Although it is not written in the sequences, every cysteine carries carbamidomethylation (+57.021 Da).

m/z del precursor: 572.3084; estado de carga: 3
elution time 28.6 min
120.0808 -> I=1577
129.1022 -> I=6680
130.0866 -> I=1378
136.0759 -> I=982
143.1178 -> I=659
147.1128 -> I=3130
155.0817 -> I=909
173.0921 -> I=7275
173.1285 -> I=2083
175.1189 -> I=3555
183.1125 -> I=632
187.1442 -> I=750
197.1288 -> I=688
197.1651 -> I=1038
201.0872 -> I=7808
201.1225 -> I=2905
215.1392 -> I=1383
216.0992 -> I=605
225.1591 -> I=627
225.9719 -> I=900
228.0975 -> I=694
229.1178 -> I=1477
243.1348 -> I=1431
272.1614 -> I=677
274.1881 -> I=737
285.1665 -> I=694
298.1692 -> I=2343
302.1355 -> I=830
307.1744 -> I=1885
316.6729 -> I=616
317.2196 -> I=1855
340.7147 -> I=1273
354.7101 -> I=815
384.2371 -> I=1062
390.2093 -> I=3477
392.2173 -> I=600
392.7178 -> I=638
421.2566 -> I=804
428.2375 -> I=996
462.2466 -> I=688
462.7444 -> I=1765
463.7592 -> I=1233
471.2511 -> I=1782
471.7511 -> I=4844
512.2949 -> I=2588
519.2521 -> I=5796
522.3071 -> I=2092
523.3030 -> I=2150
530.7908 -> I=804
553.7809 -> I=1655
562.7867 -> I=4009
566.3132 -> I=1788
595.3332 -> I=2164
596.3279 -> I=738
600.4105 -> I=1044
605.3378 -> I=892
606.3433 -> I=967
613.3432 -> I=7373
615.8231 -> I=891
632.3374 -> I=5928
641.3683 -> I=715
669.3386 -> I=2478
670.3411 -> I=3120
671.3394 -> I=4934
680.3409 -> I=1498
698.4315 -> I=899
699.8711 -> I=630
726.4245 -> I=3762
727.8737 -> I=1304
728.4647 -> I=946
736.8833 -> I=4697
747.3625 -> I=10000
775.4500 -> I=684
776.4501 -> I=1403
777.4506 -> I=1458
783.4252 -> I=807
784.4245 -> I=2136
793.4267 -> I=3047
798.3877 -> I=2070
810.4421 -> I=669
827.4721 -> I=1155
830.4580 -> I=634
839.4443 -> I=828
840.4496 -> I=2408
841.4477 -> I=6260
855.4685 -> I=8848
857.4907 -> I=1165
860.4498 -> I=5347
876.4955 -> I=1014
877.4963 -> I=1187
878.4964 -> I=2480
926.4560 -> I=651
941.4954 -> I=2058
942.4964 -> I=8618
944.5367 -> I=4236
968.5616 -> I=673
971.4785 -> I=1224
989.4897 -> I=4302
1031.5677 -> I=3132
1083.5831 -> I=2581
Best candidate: RQVQTLEIDLESQR
Probability: 0.99
Calculated monoisotopic mass: 1713.9010 Da
Error: +1.4 ppm
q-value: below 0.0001
Neutral mass: 1713.903 Da
Stretches of unproven order: R1-Q2, S12-Q13
Fragment annotation: y1+ (175.1189); b2+ (285.1665); b5-H2O++ (298.1692); b5++ (307.1744); y5++ (316.6729); b6-H2O++ (354.7101); b3+ (384.2371); y3+ (390.2093); b7++ (428.2375); b4+ (512.2949); y4+ (519.2521); b5-H2O+ (595.3332); b5+ (613.3432); y5+ (632.3374); a6+ (698.4315); b6+ (726.4245); y6+ (747.3625); a7+ (827.4721); b7+ (855.4685); y7+ (860.4498); b8+ (968.5616); y8-H2O+ (971.4785); y8+ (989.4897); b9+ (1083.5831)
Probable co-eluting peptide: AETGLM[Oxidation]TFVR/2 at m/z 570.79, with b2+ (201.0872); y2+ (274.1881); b3+ (302.1355); y3+ (421.2566); y4+ (522.3071); y5+ (669.3386); y7+ (839.4443)

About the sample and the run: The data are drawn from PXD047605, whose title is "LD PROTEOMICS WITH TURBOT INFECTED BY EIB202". In terms of species, the sample is from Scophthalmus maximus. Proteolysis: trypsin. Instrument and fragmentation method: Q Exactive HF, HCD.